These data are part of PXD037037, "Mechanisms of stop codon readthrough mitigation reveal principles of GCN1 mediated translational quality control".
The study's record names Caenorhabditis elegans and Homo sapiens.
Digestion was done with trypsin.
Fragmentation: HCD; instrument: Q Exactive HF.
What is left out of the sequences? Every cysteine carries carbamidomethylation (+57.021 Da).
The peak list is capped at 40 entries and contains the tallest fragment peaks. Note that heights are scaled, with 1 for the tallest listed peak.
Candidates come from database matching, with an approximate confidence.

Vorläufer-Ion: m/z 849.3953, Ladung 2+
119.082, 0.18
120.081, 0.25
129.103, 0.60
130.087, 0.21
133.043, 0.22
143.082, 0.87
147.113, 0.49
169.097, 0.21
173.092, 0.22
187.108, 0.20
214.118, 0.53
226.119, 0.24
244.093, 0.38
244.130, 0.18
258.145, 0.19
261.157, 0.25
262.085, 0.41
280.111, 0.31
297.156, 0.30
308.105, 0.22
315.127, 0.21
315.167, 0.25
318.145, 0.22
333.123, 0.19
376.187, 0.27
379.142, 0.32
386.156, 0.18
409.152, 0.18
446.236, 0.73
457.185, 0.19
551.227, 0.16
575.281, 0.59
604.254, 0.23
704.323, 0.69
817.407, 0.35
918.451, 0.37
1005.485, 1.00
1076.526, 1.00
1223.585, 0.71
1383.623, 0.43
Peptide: AAATCFASTIEEGNQK
Match probability: 0.99
Chemical formula: C70H112N20O27S | Monoisotopic mass: 1696.7726 Da | Intensity explained: 85% | Cleavages seen: 12 of 15 | Protein's organism: Caenorhabditis elegans | Neutral mass: 1696.776 Da | Order not shown by the fragments: G13-Q15
Assignments:
147.113	y1
446.236	y4
575.281	y5
704.323	y6
817.407	y7
918.451	y8
1005.485	y9
1076.526	y10
1223.585	y11
1383.623	y12
143.082	b2
214.118	b3
315.167	b4
129.103	y1-H2O
130.087	y1-NH3
258.145	y2-NH3
297.156	b4-H2O
457.185	b5-H2O
604.254	b6-H2O
173.092	internal-AT
226.119	internal-AAT-H2O
244.130	internal-AAT
262.085	internal-TC
280.111	internal-CF-CO
308.105	internal-CF
333.123	internal-ATC
379.142	internal-CFA
409.152	internal-TCF
120.081	imm F
133.043	imm C(cam)